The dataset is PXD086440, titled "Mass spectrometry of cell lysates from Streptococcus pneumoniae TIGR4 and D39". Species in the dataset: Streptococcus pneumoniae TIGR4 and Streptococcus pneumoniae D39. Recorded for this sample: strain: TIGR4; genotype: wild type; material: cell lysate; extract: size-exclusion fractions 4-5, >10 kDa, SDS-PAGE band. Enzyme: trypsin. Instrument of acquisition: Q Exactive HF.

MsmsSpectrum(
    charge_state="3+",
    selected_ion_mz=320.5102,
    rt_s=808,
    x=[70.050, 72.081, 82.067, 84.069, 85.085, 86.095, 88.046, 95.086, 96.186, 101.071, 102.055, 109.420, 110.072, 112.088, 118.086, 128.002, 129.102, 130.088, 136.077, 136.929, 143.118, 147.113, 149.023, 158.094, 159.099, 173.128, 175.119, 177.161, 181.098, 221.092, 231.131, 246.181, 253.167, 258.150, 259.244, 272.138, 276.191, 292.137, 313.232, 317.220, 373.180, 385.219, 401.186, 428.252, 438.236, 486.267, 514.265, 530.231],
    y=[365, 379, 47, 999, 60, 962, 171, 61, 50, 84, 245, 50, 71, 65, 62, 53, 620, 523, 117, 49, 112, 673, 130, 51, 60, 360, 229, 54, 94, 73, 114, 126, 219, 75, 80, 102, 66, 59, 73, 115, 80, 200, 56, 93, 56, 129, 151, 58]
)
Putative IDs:
1. LRDEEAVK	secure, 99%
Mods: none; Error: +0.4 ppm; Matched intensity: 52%; Bond coverage: 5 of 7; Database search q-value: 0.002; Taxon: Streptococcus pneumoniae
Ion assignments: y1 (147.113) | y2 (246.181) | y3 (317.220) | b3 (385.219) | b4 (514.265) | y1-H2O (129.102) | y1-NH3 (130.088) | y4-H2O (428.252) | b2-NH3 (253.167) | a4 (486.267) | immonium V (72.081) | immonium L/I (86.095) | immonium E (102.055) | immonium R-NH3 (112.088)